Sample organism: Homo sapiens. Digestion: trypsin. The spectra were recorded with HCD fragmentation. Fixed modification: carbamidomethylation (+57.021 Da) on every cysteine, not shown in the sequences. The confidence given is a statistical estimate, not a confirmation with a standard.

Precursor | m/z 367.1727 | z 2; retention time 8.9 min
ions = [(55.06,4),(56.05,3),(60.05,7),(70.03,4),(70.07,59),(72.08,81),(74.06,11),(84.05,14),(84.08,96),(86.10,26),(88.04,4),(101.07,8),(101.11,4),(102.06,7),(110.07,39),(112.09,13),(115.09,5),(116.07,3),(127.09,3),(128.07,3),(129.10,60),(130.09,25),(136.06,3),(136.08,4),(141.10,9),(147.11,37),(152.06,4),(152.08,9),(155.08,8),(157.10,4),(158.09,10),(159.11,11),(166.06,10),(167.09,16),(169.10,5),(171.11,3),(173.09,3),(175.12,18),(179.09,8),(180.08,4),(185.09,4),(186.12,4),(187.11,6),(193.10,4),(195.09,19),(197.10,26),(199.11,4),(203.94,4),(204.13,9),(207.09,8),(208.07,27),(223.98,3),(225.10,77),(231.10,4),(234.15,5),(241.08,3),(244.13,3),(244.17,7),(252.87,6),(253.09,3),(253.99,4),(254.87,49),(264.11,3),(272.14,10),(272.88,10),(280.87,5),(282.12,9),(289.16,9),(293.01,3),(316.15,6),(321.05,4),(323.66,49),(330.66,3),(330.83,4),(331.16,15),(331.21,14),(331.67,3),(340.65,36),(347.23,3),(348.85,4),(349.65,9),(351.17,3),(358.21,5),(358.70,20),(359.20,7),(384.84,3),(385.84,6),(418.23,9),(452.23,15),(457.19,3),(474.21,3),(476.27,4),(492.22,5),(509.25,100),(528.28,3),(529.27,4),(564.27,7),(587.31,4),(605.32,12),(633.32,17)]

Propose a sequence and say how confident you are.
SHGYGGR (0.98)

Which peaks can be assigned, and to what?
60.05: a1, 110.07: imm. H, 112.09: imm. R-17, 136.08: imm. Y, 158.09: y1-17, 175.12: y1, 197.10: a2, 207.09: b2-18, 225.10: b2, 264.11: b3-18, 272.14: y3-17, 282.12: b3, 289.16: y3, 323.66: y6(2+), 452.23: y4, 492.22: y5-17, 509.25: y5

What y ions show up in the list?
y1, y3, y4, y5 and y6.

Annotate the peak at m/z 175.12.
m/z 175.12, ion y1, the last residue (R), charge 1+.

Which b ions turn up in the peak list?
b2 and b3.

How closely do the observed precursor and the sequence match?
The theoretical value, m/z 367.1724, yields a relative error of +0.7 ppm.